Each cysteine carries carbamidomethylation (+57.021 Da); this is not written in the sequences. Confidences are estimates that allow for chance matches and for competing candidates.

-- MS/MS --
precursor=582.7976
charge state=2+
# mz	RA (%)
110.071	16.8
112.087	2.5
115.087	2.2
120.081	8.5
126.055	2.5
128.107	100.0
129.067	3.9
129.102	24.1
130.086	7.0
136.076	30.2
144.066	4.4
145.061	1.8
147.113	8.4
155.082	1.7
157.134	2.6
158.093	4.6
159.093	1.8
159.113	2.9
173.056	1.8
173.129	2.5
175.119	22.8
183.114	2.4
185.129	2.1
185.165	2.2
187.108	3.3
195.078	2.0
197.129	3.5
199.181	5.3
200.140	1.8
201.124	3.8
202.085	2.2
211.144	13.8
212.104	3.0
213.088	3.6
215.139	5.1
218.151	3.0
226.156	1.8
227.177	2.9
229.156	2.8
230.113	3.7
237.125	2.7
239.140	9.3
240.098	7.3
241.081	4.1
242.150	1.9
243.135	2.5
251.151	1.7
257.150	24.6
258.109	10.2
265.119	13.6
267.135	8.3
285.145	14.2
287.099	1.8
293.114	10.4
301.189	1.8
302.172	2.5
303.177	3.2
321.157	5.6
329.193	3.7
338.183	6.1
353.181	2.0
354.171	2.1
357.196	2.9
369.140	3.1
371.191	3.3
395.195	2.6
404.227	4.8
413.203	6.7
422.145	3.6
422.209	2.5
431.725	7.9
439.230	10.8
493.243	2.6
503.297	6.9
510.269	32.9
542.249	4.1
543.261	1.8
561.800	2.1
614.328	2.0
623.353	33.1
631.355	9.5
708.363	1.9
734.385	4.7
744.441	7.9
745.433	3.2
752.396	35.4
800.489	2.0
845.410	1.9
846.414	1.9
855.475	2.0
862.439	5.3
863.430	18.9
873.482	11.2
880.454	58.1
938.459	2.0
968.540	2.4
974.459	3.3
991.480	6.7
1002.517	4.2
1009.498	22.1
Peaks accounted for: 175.119 y1 | 338.183 y2 | 439.230 y3 | 510.269 y4 | 623.353 y5 | 752.396 y6 | 880.454 y7 | 1009.498 y8 | 285.145 b2 | 413.203 b3 | 542.249 b4 | 158.093 y1-17 | 321.157 y2-17 | 422.209 y3-17 | 493.243 y4-17 | 303.177 y5-18^2+ | 734.385 y6-18 | 862.439 y7-18 | 863.430 y7-17 | 431.725 y7-18^2+ | 991.480 y8-18 | 267.135 b2-18 | 395.195 b3-18 | 708.363 b6-18 | 128.107 a1 | 257.150 a2 | 157.134 internal IA-28 | 185.129 internal IA | 215.139 internal EI-28 | 230.113 internal EQ-28 | 237.125 internal TY-28 | 240.098 internal EQ-18 | 243.135 internal EI | 258.109 internal EQ | 265.119 internal TY | 353.181 internal QEI-18 | 371.191 internal QEI | 112.087 Imm-R-17 | 136.076 Imm-Y
Rank 1: [+42.0106]-LEQEIATYR 0.80
Neutral mass: 1163.581 Da

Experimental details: Sample species: Homo sapiens. The peptides come from proteins digested with trypsin. Spectra were acquired on Q Exactive HF.